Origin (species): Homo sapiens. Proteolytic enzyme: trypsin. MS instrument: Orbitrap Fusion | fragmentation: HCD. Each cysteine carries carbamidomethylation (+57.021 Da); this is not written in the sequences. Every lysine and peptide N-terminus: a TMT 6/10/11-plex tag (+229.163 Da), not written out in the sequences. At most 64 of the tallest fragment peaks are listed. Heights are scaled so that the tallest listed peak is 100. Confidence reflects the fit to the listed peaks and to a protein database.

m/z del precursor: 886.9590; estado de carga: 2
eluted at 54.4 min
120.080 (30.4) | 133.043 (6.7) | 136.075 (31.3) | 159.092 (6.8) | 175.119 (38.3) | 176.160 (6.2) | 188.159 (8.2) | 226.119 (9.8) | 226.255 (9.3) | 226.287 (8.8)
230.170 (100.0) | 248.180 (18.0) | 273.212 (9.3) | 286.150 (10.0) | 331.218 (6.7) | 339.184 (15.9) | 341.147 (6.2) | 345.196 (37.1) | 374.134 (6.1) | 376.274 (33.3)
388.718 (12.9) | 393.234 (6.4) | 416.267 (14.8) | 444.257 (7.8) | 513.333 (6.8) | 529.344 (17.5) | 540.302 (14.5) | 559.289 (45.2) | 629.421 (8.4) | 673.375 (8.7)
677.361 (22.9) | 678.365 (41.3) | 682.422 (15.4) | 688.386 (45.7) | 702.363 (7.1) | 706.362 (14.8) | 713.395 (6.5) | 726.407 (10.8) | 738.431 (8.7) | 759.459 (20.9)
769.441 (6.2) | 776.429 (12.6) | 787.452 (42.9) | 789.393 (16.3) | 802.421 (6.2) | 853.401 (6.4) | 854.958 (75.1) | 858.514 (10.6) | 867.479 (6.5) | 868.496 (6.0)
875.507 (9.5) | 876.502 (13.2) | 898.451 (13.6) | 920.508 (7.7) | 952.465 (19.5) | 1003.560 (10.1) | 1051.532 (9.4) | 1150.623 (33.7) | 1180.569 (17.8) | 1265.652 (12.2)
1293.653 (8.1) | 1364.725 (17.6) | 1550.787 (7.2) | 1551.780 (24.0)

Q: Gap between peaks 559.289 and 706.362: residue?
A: A residue mass of 147.068, that of phenylalanine (F), matches the observed gap of 147.073.

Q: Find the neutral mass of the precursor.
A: 1771.903 Da, i.e. (m/z − 1.00728) × 2.

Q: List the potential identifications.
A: DVDFM(ox)YVELIQR, 98%

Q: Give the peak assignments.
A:
whole tag: 230.170
prec-CH4SO 2+: 854.958
b3: 559.289
a4: 678.365
y1: 175.119
b1: 345.196
y9-CH4SO: 1150.623
Y immonium: 136.075
F immonium: 120.080
b6-CH4SO: 952.465
b8-CH4SO: 1180.569
y11-CH4SO: 1364.725
y4: 529.344
b5-CH4SO: 789.393
b4: 706.362
y3: 416.267
y10-CH4SO: 1265.652
y8-CH4SO: 1003.560
y2-NH3: 286.150
b7-CH4SO: 1051.532
b9-CH4SO: 1293.653
b2: 444.257
y7: 920.508
b5: 853.401